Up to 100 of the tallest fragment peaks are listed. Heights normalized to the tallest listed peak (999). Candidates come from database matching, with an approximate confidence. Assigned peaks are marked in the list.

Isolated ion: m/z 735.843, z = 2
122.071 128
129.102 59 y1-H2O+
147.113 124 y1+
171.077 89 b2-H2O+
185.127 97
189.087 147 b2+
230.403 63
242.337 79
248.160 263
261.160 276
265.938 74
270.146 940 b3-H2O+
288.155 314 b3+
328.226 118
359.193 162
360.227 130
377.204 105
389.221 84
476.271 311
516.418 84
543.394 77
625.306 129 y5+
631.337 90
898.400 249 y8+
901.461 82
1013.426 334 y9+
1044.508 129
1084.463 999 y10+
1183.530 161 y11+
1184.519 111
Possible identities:
1. STVVADTGDFEAMK 0.99
Molecular formula: C62H99N15O24S; Theoretical neutral mass: 1469.6708 Da; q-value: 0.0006; From protein: Transaldolase (LOC113508324, A0A7E5X3X2); Protein positions: 22-35; Species: Trichoplusia ni; Measured neutral mass: 1469.671 Da

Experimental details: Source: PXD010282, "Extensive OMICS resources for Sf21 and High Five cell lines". Species listed for the study: Spodoptera frugiperda and Trichoplusia ni. Sample conditions: strain: High Five; material: cells; extract: tryptic peptides, high pH reversed-phase prefractionated; method: MaxQuant Andromeda peak list, HCD FTMS. Protease used: trypsin. Fragment peaks have been charge-reduced to 1+ wherever their charge could be determined.